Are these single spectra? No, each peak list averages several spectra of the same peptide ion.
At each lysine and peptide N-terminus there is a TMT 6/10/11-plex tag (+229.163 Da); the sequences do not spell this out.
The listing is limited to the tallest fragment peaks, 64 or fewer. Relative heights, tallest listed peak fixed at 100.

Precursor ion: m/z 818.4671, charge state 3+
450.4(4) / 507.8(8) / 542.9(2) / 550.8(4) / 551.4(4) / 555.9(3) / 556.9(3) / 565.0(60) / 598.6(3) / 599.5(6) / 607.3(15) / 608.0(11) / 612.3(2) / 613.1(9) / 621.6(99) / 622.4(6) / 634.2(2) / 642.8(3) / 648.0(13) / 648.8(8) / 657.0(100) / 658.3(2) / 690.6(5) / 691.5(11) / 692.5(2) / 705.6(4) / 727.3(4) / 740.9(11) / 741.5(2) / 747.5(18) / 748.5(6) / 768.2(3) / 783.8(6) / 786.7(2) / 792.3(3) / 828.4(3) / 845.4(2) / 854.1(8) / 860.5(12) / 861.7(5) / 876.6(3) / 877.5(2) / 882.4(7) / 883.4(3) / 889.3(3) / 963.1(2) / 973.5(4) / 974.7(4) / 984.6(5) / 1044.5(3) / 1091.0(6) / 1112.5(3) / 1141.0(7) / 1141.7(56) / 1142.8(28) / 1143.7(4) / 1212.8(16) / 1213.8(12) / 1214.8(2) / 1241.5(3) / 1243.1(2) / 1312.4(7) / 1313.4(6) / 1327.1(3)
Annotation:
y7 747.5
y8 +L 860.5
y11 +PAI 1141.7
y12 +A 1212.8
y12(2+) 607.3
b5 691.5
b6 +H 828.4
b8(2+) +AD 507.8
b9(2+) +N 565.0
b10(2+) +I 621.6
b11(2+) +A 657.0
b12(2+) +P 705.6
b13(2+) +A 740.9
b15(2+) +IL 854.1
b11-18(2+) 648.0
b5 13C 692.5
y7 13C 748.5
y8 13C 861.7
y11 13C 1142.8
y12 13C 1213.8
Match: AVSGFHADNIAPAILGGFVLVR
Confidence: 99%
Intensity explained: 73%; Stretches of unproven order: A1-F5, A7-D8, G16-R22

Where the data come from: Sampled organism(s): Zea mays. Fragmentation was carried out by CID. Fragment m/z values are accurate only to about 0.5.